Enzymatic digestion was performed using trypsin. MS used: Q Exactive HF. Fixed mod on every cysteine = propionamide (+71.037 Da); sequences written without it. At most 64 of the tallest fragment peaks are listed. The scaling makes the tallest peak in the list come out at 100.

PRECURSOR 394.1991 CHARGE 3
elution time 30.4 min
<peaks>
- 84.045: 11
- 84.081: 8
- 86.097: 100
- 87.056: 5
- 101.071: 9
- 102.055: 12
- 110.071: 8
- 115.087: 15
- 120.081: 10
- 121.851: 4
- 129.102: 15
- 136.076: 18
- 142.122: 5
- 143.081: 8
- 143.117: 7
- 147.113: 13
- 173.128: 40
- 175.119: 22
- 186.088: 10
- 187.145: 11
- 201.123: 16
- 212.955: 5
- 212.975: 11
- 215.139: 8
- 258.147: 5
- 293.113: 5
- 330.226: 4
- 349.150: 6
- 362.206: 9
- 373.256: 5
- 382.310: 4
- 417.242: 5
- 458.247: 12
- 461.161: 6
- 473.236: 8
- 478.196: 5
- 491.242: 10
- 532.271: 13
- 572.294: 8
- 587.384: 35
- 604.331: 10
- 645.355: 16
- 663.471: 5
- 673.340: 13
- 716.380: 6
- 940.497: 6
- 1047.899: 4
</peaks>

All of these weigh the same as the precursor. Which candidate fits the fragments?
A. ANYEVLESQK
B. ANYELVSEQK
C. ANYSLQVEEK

ANYEVLESQK, listed as A. How many b and y ions match? 7 for A, 5 for B and 3 for C.

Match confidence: near certain, 99%
Fragment ions: 84.045 immonium E-H2O, 84.081 immonium K-NH3, 86.097 immonium L/I, 87.056 immonium N, 101.071 immonium Q, 102.055 immonium E, 129.102 y1-H2O, 136.076 immonium Y, 147.113 y1, 186.088 b2, 258.147 y2-NH3, 349.150 b3, 362.206 y3, 461.161 b4-NH3, 473.236 y4-H2O, 478.196 b4, 491.242 y4, 604.331 y5